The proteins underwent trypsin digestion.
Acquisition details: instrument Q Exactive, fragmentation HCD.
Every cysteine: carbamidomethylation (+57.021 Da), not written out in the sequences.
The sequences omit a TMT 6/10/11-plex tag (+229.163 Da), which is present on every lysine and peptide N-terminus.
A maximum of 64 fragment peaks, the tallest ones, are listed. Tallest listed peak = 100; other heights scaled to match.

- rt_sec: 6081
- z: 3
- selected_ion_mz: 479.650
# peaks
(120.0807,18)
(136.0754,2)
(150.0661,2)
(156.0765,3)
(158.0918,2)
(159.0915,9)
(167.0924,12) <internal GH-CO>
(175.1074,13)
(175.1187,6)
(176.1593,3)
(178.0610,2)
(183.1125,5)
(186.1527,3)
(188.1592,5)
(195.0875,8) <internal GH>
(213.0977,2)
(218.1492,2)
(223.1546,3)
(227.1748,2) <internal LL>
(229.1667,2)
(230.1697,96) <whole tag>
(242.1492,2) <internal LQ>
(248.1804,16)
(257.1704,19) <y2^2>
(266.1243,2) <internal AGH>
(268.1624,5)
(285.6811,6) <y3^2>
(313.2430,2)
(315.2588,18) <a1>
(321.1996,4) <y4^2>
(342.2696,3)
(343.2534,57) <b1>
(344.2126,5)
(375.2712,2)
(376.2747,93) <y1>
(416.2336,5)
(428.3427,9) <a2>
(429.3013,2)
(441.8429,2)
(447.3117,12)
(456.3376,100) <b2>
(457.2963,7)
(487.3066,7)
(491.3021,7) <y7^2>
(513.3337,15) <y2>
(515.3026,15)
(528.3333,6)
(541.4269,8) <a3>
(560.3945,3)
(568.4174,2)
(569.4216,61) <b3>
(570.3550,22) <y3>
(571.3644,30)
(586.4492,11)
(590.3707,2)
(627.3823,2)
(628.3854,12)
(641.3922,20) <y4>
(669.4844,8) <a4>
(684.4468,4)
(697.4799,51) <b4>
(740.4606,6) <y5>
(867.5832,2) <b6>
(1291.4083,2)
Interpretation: LLLQVAGHK
Estimated confidence: very strong
Modified residues: only the fixed ones
Backbone bonds with an ion: 8 of 8
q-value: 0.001
Measured neutral mass: 1435.928 Da
Order not shown by the fragments: none